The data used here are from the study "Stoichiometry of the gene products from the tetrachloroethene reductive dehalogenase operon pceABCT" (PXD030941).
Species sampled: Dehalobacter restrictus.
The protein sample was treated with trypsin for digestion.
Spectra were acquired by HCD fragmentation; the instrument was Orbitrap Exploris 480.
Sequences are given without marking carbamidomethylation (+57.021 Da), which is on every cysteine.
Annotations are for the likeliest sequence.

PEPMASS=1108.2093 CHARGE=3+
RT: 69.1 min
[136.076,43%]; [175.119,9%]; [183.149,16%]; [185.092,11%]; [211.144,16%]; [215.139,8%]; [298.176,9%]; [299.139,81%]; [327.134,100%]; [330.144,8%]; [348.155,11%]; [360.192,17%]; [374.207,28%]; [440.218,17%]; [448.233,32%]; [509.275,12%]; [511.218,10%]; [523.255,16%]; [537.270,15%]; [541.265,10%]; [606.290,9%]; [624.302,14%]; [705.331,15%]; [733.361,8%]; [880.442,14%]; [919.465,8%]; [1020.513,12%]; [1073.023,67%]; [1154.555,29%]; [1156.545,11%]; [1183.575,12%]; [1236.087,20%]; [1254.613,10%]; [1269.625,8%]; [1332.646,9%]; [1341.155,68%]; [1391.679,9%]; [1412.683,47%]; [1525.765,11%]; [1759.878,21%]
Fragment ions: 136.08 [imm. Y], 175.12 [y1+], 183.15 [internal PI-CO], 185.09 [internal SP], 211.14 [internal PI], 215.14 [internal IT], 299.14 [a2+], 327.13 [b2+], 374.21 [internal PIY], 440.22 [b3+], 448.23 [y4+], 523.26 [b4-H2O+], 537.27 [internal PIYY], 541.27 [b4+], 624.30 [b5-H2O+], 705.33 [y7+], 880.44 [y17++], 919.47 [y9+], 1020.51 [y10+], 1073.02 [y21++], 1154.56 [y22++], 1183.58 [y11+], 1236.09 [y23++], 1254.61 [y12+], 1332.65 [y25-NH3++], 1341.16 [y25++], 1391.68 [y26++], 1412.68 [y14+], 1525.77 [y15+], 1759.88 [y17+]
Rank 1: YYITTPIYYPNSSPHIGTAYTTIAADAMAR, probability 0.99
Calculated mass: 3321.6016 Da | Mass error: +1.3 ppm | Intensity explained: 88% | Bond coverage: 17 of 29 | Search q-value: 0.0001 | Source protein: Methionine--tRNA ligase (metG, A0A857DEP2) | Location: 3-32 | Species: Dehalobacter restrictus | Residues whose order the peaks leave open: P6-I7, P10-S13, P14-H15, G17-T18, T22-I23, A24-D26, A27-A29